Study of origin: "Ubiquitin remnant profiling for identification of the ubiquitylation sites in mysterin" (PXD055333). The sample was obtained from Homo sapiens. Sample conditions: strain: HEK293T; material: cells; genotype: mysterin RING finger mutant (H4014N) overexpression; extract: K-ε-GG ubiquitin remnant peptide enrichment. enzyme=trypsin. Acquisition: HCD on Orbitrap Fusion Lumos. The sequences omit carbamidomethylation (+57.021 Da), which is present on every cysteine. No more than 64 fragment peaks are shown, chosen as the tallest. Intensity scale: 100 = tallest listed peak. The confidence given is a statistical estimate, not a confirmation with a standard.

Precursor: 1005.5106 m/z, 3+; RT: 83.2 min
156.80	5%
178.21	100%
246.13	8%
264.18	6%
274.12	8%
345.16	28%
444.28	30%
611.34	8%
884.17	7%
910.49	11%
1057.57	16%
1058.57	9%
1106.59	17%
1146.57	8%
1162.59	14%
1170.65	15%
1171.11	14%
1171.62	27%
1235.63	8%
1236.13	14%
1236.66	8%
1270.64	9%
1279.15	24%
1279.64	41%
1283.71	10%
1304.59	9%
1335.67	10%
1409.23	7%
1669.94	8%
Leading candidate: LACLSEEGNEIESGK[GG]IIFSEHLPLSK [90%]
Mods: a diglycine remnant of ubiquitin on K15
Chemical formula: C131H212N34O45S
Cleavages seen: 10 of 25
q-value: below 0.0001
Neutral mass: 3013.510 Da
Assignments: int. CL-CO = 246.13, int. CL = 274.12, b3 = 345.16, y4 = 444.28, y8 = 910.49, y9 = 1057.57, y19++ = 1106.59, y20-NH3++ = 1162.59, y10 = 1170.65, y20++ = 1171.11, y21++ = 1235.63, y21++ isotope = 1236.13, y22-NH3++ = 1270.64, y22++ = 1279.15, y22++ isotope = 1279.64, y14 = 1669.94